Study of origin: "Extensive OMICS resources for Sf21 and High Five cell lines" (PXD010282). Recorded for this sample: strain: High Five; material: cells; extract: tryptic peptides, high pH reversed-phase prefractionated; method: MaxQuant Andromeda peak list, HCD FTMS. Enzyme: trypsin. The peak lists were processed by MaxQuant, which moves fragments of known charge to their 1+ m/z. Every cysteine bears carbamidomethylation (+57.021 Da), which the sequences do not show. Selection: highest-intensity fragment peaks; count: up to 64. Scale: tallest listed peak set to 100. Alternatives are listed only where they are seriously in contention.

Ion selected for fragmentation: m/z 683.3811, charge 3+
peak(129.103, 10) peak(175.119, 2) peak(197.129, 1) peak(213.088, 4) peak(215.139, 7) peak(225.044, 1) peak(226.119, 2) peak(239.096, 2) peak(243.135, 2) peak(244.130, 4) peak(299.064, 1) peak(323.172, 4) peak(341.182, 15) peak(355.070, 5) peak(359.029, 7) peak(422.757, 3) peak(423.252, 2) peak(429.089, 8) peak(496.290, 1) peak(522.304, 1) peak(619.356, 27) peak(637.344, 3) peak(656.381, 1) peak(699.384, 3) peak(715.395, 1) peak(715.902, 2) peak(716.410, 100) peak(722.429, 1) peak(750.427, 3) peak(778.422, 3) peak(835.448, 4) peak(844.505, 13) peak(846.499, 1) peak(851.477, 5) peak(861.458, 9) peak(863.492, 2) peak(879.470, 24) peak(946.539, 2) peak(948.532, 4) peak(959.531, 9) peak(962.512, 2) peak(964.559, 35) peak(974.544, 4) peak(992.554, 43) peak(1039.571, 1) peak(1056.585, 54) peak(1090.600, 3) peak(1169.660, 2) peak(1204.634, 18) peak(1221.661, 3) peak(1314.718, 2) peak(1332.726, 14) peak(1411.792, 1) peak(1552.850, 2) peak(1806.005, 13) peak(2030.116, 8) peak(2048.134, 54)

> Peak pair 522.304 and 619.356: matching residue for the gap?
Gap: 97.052 | Match: proline (P) | Residue mass: 97.053

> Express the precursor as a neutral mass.
Neutral mass = 3 × (m/z − 1.00728) = 2047.121 Da.

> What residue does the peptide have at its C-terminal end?
Arginine [R].

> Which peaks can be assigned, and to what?
ion	m/z
y1 +R	175.119
y4 +VFT	522.304
y5 +P	619.356
y6 +P	716.410
y7 +K	844.505
y7++	422.757
y8 +D	959.531
y9 +P	1056.585
y10 +L	1169.660
y15	1552.850
y17 +PR	1806.005
b2 +EL	243.135
b4 +PR	496.290
b8	778.422
b9 +T	879.470
b10 +L	992.554
b12 +PD	1204.634
b13 +K	1332.726
b14++ +P	715.395
y6-NH3	699.384
b9-H2O	861.458
b10-H2O	974.544
b13-H2O	1314.718
a2	215.139
a8	750.427
a9	851.477
a10	964.559
precursor	2048.134
int. PV	197.129
int. PD	213.088
int. PGA	226.119
int. DK	244.130
int. PDK	341.182
b14++ isotope	715.902

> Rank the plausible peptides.
ELPRPGAGTLPDKPPVFTR - 0.99